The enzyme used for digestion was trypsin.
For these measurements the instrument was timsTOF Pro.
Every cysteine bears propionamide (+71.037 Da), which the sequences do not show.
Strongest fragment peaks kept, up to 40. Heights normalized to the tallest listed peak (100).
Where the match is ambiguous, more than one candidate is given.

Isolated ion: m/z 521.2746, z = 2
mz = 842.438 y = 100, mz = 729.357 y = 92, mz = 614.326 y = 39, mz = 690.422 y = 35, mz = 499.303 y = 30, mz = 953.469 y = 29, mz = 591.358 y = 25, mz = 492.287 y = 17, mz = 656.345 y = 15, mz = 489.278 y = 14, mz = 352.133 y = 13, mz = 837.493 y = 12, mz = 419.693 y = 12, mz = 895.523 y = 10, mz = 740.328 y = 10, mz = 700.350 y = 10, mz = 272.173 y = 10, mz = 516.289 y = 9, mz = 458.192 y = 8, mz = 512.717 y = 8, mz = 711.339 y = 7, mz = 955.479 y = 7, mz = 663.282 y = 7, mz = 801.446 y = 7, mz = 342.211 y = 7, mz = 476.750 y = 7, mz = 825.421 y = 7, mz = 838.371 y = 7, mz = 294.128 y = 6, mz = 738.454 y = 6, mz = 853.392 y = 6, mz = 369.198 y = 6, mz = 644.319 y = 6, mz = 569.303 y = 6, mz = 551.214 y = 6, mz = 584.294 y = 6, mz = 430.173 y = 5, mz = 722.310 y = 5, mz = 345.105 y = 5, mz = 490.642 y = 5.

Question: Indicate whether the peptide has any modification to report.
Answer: Yes, record oxidation on M1.

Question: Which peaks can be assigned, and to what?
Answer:
mz,ion
492.287,y4
591.358,y5 +V
690.422,y6 +V
837.493,y7 +F
352.133,b3 +M[Oxidation]GF
489.278,p-CH4SO^2

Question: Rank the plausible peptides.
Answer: M[Oxidation]GFVVTMLK (99%)

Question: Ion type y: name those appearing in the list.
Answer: y4, y5, y6 and y7.

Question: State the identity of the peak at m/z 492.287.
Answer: m/z 492.287: y4, the last 4 residues (TMLK), charge 1+.

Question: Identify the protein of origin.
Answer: Protein zer-1 homolog (ZER1, Q7Z7L7), residues 521 to 529.